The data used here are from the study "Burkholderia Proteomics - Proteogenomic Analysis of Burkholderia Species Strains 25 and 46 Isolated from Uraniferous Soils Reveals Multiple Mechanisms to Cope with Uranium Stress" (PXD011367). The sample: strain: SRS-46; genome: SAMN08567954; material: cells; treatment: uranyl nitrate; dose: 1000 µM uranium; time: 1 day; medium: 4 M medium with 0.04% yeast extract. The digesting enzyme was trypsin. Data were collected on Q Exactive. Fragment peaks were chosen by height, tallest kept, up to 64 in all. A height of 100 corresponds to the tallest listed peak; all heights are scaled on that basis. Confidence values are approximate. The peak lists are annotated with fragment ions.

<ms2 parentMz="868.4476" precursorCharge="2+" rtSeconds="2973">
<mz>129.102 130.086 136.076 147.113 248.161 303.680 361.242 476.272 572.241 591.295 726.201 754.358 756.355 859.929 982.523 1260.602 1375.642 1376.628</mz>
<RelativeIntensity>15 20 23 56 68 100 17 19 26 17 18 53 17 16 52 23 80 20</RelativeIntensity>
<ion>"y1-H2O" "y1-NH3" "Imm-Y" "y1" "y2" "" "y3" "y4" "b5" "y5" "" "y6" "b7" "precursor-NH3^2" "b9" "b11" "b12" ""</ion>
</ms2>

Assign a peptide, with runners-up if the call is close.
DRGQDALIIYDDLTK
Conf.: 99%

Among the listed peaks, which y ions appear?
y1, y2, y3, y4, y5 and y6.

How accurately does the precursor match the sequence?
The calculated m/z comes out at 868.4467, for an error of +1.0 ppm.

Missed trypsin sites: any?
The chain stayed uncut after R2, which makes 1.

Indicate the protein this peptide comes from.
ATP synthase subunit alpha (atpA, A0AA88ZC54, Burkholderia cepacia), residues 251 to 265; number of other genes with the same peptide: 1.